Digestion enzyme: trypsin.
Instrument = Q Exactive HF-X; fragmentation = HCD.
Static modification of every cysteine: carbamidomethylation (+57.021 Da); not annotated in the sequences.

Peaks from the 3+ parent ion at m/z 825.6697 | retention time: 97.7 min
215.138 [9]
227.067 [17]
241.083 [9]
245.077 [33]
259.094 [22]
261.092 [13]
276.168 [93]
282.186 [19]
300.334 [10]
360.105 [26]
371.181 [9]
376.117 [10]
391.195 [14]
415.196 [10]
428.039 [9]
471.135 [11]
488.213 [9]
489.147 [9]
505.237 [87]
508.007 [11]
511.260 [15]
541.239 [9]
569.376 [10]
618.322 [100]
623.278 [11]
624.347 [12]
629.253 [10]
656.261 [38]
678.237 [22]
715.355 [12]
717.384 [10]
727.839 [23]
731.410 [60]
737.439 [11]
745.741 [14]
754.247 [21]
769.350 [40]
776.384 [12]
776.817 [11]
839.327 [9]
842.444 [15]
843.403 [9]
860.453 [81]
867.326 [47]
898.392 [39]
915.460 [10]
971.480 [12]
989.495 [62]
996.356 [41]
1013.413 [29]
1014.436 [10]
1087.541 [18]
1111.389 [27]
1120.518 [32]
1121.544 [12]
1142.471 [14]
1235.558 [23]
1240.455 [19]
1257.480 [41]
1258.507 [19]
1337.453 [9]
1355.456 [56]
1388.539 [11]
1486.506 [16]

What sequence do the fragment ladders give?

The precursor is at m/z 825.6697, its charge is 3+, and its neutral mass is 2473.987 Da.

Reading from the C-terminal end, the y series starts at water plus a proton (19.018):
y2 276.168: +257.150 = a gap, perhaps E + K, or R + T
y3 391.195: +115.027 = D
y4 505.237: +114.042 = N
y5 618.322: +113.085 = L/I
y6 731.410: +113.088 = L/I
y7 860.453: +129.043 = E
y8 989.495: +129.042 = E
y9 1120.518: +131.023 = M
y10 1235.558: +115.040 = D
From the last y ion to the intact peptide (MH+): 1239.44 = a gap, not read here

From a start of one proton (1.007), the b ions read from the N-terminal end:
b? 415.196: +414.189 = a gap, not read here
b? 754.247: +339.051 = a gap, not read here
b? 867.326: +113.079 = L/I
b? 996.356: +129.030 = E
b? 1111.389: +115.033 = D
b? 1355.456: +244.067 = a gap, perhaps D + E
b? 1486.506: +131.050 = M

Given the precursor mass, the b ion at 1111.389 and the y ion at 1235.558 break bonds that are 129.05 apart: E

These singly charged ions give only part of the sequence: [gap 414.189][gap 339.051]LEDEDMEELLND[gap 257.150]. L stands for leucine or isoleucine, which have the same mass.

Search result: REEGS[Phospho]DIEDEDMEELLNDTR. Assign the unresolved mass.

414.189 = REE (calculated 414.186)
339.051 = GS[Phospho]D (calculated 339.047)
257.150 = TR (calculated 257.149)
The whole peptide comes to 2473.979 Da, against 2473.987 measured.

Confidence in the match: high, 99%
Assignments: 276.168 y2 +TR; 391.195 y3 +D; 505.237 y4 +N; 618.322 y5 +L; 731.410 y6 +L; 860.453 y7 +E; 989.495 y8 +E; 1120.518 y9 +M; 1235.558 y10 +D; 415.196 b3 +REE; 754.247 b6 +GS[Phospho]D; 867.326 b7 +I; 996.356 b8 +E; 1111.389 b9 +D; 1240.455 b10 +E; 1355.456 b11 +D; 678.237 b11^2; 1486.506 b12 +M; 488.213 y4-NH3; 842.444 y7-H2O; 971.480 y8-H2O; 541.239 b5-H3PO4; 656.261 b6-H3PO4; 769.350 b7-H3PO4; 898.392 b8-H3PO4; 1013.413 b9-H3PO4; 1142.471 b10-H3PO4; 1257.480 b11-H3PO4; 1337.453 b11-H2O; 629.253 b11-H3PO4^2; 1388.539 b12-H3PO4; 839.327 a7; 227.067 int(ED-H2O); 241.083 int(EE-H2O); 245.077 int(ED); 259.094 int(EE); 261.092 int(ME); 360.105 int(DED); 376.117 int(EDM); 489.147 int(EDED)